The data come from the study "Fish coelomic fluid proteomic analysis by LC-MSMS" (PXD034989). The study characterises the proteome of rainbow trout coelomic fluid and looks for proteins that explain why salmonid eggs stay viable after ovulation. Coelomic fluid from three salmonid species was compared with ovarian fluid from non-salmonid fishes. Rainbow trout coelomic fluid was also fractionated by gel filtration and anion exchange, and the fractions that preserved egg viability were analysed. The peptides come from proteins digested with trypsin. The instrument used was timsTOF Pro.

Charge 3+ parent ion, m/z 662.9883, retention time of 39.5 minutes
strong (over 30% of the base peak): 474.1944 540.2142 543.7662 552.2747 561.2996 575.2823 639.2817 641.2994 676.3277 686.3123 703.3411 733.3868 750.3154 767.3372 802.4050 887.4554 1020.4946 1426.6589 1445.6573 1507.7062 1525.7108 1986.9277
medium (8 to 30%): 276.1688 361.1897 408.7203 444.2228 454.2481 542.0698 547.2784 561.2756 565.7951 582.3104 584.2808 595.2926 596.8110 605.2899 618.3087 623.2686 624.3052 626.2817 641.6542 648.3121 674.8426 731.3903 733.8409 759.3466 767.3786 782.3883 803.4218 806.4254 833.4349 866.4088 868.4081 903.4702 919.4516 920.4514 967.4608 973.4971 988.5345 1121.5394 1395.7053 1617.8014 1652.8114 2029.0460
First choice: ADFKVDKDTTVQVDMM(+15.99)K
Match confidence: 50%
Other candidates: ADFKVDKDTTVQVDM(+15.99)MK - 45%
Labelled peaks for the leading candidate: 361.1897 (y3-CH4SO), 444.2228 (b4-H2O), 540.2142 (y4), 552.2747 (b10-H2O++), 561.2756 (b10++), 561.2996 (b5), 575.2823 (y5-CH4SO), 639.2817 (y5), 641.6542 (p-CH4SO+++), 674.8426 (b12++), 676.3277 (b6), 703.3411 (y6-CH4SO), 750.3154 (y6-NH3), 767.3372 (y6), 802.4050 (y7-CH4SO), 866.4088 (y7), 919.4516 (b8), 967.4608 (y8), 1020.4946 (b9), 1121.5394 (b10), 1426.6589 (y12), 1507.7062 (y13-H2O), 1525.7108 (y13)